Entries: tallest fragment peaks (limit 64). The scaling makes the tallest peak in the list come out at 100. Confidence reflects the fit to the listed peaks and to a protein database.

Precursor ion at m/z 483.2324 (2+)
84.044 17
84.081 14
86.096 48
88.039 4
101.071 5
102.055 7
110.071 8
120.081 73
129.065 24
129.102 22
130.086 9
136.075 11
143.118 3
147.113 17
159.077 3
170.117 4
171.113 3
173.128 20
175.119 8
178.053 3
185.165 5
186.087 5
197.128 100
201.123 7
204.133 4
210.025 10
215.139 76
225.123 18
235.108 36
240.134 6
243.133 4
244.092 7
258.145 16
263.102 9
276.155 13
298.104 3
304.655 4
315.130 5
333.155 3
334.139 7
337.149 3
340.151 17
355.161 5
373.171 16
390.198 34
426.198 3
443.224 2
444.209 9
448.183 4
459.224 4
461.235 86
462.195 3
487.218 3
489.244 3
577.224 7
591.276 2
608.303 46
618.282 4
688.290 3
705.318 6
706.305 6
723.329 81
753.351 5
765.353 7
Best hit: EIDFANEK [0.99]
PTMs: none | Elemental formula: C42H64N10O16 | Theoretical neutral mass: 964.4502 Da | Intensity explained: 73% | Cleavages seen: 6 of 7 | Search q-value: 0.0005 | Neutral mass: 964.450 Da
Ion assignments: 84.04 -> imm E-H2O, 84.08 -> imm K-NH3, 86.10 -> imm L/I, 88.04 -> imm D, 102.06 -> a1, 120.08 -> imm F, 129.10 -> y1-H2O, 130.09 -> y1-NH3, 147.11 -> y1, 186.09 -> int(AN), 215.14 -> a2, 225.12 -> b2-H2O, 235.11 -> int(DF-CO), 243.13 -> b2, 244.09 -> int(NE), 258.15 -> y2-H2O, 263.10 -> int(DF), 276.16 -> y2, 304.66 -> y5++, 315.13 -> int(ANE), 333.16 -> int(FAN), 334.14 -> int(DFA), 340.15 -> b3-H2O, 373.17 -> y3-NH3, 390.20 -> y3, 443.22 -> y4-H2O, 444.21 -> y4-NH3, 448.18 -> int(DFAN), 461.24 -> y4, 462.20 -> int(FANE), 487.22 -> b4-H2O, 591.28 -> y5-NH3, 608.30 -> y5, 705.32 -> y6-H2O, 706.31 -> y6-NH3, 723.33 -> y6

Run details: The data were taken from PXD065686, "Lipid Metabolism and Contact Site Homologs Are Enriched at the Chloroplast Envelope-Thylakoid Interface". Species of origin: Lathyrus oleraceus. Sample conditions: material: chloroplast membrane fraction; extract: sucrose gradient membrane fraction, in-gel tryptic digest. Digestion enzyme: trypsin. These spectra were measured on Orbitrap Eclipse.